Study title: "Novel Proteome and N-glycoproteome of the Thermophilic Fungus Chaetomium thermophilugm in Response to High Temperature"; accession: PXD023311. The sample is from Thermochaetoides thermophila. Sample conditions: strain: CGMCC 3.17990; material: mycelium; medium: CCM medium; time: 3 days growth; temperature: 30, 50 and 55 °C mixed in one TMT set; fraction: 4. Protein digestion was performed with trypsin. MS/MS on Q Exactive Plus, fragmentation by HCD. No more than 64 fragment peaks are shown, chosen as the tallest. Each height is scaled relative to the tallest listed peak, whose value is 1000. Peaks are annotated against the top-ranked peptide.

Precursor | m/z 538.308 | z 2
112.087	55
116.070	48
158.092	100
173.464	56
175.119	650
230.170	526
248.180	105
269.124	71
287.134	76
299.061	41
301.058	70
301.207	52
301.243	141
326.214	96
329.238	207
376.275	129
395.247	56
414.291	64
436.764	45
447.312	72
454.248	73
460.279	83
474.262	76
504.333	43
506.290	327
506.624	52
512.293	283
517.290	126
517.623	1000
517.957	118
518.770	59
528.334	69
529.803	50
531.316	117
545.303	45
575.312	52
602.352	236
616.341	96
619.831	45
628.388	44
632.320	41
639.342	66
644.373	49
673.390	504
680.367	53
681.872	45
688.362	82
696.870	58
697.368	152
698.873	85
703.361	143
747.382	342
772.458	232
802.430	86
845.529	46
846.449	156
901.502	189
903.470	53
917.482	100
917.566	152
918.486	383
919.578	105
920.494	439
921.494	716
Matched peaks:
- 175.119: y1 +R
- 474.262: y4 +AVE
- 545.303: y5 +A
- 616.341: y6 +A
- 747.382: y7 +M
- 329.238: b1 +(+229.16)-V
- 460.279: b2 +M
- 531.316: b3 +A
- 602.352: b4 +A
- 673.390: b5 +A
- 772.458: b6 +V
- 901.502: b7 +E
- 158.092: y1-NH3
- 287.134: y2-NH3
- 301.243: a1
- 112.087: R-NH3 immonium
- 230.170: tag ion
Potential peptides:
- (+229.16)-VMAAAVER - 0.99
Mods: a TMT 6/10/11-plex tag on the N-terminus
Formula: C43[13C]4H83N12[15N]O13S
Monoisotopic mass: 1074.6059 Da
Matched intensity: 37%
Bond coverage: 7 of 7
Source protein: Zn(2)-C6 fungal-type domain-containing protein (CTHT_0048430, G0SB04)
Species: Chaetomium thermophilum
Neutral mass: 1074.601 Da
Residues the ladder does not order: none